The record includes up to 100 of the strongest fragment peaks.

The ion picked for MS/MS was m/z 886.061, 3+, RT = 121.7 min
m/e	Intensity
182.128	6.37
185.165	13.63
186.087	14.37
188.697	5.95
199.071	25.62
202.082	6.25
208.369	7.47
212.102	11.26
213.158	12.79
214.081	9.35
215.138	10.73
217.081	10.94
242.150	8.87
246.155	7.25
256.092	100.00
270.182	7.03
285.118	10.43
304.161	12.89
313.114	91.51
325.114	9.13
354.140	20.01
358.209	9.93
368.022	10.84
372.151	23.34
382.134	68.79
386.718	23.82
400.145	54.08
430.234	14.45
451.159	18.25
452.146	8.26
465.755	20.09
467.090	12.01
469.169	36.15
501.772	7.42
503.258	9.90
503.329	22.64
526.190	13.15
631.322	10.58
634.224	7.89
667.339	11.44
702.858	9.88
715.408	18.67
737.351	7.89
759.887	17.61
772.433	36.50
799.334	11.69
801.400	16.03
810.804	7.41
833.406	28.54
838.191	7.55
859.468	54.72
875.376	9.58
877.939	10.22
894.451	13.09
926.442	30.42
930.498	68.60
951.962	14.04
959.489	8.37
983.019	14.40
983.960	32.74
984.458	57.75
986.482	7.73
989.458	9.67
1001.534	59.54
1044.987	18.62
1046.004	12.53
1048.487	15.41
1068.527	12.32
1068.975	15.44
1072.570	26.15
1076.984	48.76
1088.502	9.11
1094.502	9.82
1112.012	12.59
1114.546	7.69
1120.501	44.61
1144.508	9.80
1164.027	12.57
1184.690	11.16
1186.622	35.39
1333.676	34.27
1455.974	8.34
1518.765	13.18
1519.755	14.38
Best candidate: TNGGSSGEDWM(+15.99)NAFNAAASGPDSLKR
Confidence in the match: secure, 99%
PTMs: oxidation on M11
Chemical formula: C109H166N34O42S
Intensity explained: 66%
Cleavages seen: 18 of 25
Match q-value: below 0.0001
Residues the ladder does not order: T1-G4, P21-D22, S23-R26
Fragment assignments:
m/z 503.329: y4
m/z 715.408: y6
m/z 358.209: y6 2+
m/z 772.433: y7
m/z 386.718: y7 2+
m/z 859.468: y8
m/z 430.234: y8 2+
m/z 930.498: y9
m/z 465.755: y9 2+
m/z 1001.534: y10
m/z 1072.570: y11
m/z 1186.622: y12
m/z 1333.676: y13
m/z 667.339: y13 2+
m/z 702.858: y14 2+
m/z 1518.765: y15
m/z 759.887: y15 2+
m/z 833.406: y16 2+
m/z 926.442: y17 2+
m/z 983.960: y18 2+
m/z 1048.487: y19 2+
m/z 1076.984: y20 2+
m/z 1120.501: y21 2+
m/z 1164.027: y22 2+
m/z 801.400: y16-CH4SO 2+
m/z 951.962: y18-CH4SO 2+
m/z 1044.987: y20-CH4SO 2+
m/z 1088.502: y21-CH4SO 2+
m/z 1112.012: y21-NH3 2+
m/z 199.071: b2-NH3
m/z 256.092: b3-NH3
m/z 313.114: b4-NH3
m/z 400.145: b5-NH3
m/z 186.087: int. NA
m/z 202.082: int. GGS
m/z 984.458: y18 2+ isotope
m/z 1519.755: y15 isotope

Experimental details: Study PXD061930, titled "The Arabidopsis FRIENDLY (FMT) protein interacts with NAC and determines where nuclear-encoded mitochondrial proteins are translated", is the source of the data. Sample origin: Arabidopsis thaliana. The sample: material: seedlings; time: 8 days growth, 6 h biotin labelling; medium: liquid medium; extract: streptavidin-purified biotinylated proteins, on-bead trypsin digest. The enzyme used for digestion was trypsin. The experiment used Q Exactive Plus as its mass spectrometer.